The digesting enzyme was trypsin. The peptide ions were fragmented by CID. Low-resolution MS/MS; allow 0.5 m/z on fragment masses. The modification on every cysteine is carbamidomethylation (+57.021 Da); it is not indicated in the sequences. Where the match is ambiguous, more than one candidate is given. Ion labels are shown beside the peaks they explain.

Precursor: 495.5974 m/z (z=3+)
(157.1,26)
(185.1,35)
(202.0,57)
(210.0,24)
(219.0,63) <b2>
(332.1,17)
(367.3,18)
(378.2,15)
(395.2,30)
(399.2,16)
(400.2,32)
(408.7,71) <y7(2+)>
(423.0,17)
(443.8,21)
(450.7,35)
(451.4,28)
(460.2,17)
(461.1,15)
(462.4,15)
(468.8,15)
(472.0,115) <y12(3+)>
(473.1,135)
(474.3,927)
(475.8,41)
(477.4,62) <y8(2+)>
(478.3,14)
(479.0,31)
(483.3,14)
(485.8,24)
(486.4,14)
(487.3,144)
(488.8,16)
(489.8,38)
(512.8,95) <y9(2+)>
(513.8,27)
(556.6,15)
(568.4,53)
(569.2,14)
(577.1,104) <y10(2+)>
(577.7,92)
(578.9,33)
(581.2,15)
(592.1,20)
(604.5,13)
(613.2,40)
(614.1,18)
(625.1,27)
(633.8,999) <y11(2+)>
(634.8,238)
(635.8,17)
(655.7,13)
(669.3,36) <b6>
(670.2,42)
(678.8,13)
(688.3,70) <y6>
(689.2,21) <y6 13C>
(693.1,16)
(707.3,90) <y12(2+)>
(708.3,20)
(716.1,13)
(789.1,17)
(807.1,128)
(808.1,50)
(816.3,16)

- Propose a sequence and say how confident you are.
  #1 AM(+15.99)IEAHKGEEILK, 0.99

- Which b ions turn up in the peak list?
  b2 and b6.

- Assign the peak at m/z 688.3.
  m/z 688.3 is assigned as y6, that is, the last 6 residues (GEEILK), charge 1+.